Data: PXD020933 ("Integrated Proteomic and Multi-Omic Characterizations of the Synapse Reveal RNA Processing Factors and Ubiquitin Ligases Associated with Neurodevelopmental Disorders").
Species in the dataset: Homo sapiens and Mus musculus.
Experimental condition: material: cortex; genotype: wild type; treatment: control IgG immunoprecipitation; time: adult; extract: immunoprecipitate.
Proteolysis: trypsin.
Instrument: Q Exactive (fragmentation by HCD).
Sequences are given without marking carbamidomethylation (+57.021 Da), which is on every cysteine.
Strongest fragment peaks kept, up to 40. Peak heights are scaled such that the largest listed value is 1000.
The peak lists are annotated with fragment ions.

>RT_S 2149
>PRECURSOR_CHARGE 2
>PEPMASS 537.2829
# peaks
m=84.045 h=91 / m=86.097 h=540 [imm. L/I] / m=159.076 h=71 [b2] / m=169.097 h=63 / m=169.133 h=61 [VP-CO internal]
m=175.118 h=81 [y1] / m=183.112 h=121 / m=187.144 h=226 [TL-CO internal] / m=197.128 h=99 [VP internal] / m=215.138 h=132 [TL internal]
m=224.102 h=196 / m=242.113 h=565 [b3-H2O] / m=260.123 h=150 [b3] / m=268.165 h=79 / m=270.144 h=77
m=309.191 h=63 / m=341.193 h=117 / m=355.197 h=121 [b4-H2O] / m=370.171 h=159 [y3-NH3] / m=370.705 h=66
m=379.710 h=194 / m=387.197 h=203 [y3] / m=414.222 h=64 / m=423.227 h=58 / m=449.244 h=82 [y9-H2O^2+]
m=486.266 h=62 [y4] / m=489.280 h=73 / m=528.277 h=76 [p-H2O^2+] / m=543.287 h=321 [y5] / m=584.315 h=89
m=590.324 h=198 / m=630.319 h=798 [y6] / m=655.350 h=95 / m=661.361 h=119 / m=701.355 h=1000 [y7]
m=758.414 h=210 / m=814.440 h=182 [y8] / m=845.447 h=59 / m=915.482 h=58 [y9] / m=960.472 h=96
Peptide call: ASTLASGVPS(+27.99)R - 90%
Modifications: formylation on S10; Formula: C44H76N14O17; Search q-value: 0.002; Precursor neutral mass: 1072.551 Da; Residues the ladder does not order: A1-S2, P9-S10